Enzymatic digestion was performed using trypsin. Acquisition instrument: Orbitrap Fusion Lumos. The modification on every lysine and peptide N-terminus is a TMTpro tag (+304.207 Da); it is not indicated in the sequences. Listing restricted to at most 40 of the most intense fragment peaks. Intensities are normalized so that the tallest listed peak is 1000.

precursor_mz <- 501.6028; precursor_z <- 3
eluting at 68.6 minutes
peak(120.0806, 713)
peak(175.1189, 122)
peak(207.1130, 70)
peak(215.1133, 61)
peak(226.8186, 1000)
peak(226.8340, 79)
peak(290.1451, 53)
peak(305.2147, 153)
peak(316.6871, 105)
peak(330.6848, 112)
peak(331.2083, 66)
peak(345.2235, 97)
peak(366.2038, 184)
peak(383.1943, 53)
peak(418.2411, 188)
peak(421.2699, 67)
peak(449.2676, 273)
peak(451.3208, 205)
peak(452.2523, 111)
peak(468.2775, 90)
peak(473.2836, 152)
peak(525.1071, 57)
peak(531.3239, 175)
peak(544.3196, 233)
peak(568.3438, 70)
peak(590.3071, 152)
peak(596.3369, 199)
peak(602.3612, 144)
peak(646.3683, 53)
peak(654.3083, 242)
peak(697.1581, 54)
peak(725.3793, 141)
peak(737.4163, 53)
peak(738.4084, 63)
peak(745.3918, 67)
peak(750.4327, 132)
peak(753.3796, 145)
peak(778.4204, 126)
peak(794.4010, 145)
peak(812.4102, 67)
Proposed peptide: GSFESFAQAVR
Confidence: confident, 99%
Mods: only the fixed ones
Molecular formula: C61[13C]7H104N16[15N]2O20
Calculated mass: 1501.7850 Da
Share of listed intensity explained: 41%
Cleavages seen: 8 of 10
Observed mass: 1501.787 Da
Fragment assignments:
120.0806	imm F
449.2676	b2
544.3196	y5
596.3369	b3
305.2147	tag ion
473.2836	y4
794.4010	b5-H2O
725.3793	b4
778.4204	y7
175.1189	y1
345.2235	y3
568.3438	a3
421.2699	a2
812.4102	b5